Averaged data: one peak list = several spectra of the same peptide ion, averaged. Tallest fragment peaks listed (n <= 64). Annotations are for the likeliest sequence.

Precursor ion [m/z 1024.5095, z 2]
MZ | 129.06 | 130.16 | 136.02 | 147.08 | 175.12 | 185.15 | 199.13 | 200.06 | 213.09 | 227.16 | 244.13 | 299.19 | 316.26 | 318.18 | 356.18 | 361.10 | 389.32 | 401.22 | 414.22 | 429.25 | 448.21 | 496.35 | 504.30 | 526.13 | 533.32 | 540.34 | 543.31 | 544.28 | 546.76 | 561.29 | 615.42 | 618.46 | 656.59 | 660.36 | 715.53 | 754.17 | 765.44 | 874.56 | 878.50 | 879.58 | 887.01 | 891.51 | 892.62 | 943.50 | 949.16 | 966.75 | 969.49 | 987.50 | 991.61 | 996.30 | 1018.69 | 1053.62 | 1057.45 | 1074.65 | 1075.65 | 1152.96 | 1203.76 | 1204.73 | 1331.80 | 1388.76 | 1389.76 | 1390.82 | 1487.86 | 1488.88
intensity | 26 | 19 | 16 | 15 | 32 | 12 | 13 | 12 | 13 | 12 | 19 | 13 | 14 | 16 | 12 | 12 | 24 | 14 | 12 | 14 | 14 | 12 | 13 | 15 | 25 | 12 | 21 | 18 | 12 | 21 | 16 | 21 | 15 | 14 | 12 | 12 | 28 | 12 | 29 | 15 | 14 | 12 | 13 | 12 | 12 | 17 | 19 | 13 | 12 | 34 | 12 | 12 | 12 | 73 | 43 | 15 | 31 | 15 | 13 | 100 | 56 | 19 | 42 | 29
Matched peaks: 175.12 y1, 389.32 y3, 504.30 y4, 618.46 y5, 765.44 y6, 878.50 y7, 1074.65 y9, 1203.76 y10, 1331.80 y11, 1388.76 y12, 1487.86 y13, 244.13 b2, 448.21 b4, 561.29 b5, 660.36 b6, 227.16 b2-NH3, 543.31 b5-H2O, 533.32 a5, 879.58 y7 isotope, 1075.65 y9 isotope, 1204.73 y10 isotope, 1389.76 y12 isotope, 1488.88 y13 isotope
Top candidate: DQM[Oxidation]GLVGQEPVLFNDTIR
Est. probability: 99%
Runners-up: nothing close
Modified residues: oxidation on M3
Theoretical neutral mass: 2047.0044 Da
Share of listed intensity explained: 54%

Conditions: The analysed material came from Zea mays. Peptides were fragmented with HCD. Low-resolution MS/MS; allow 0.5 m/z on fragment masses.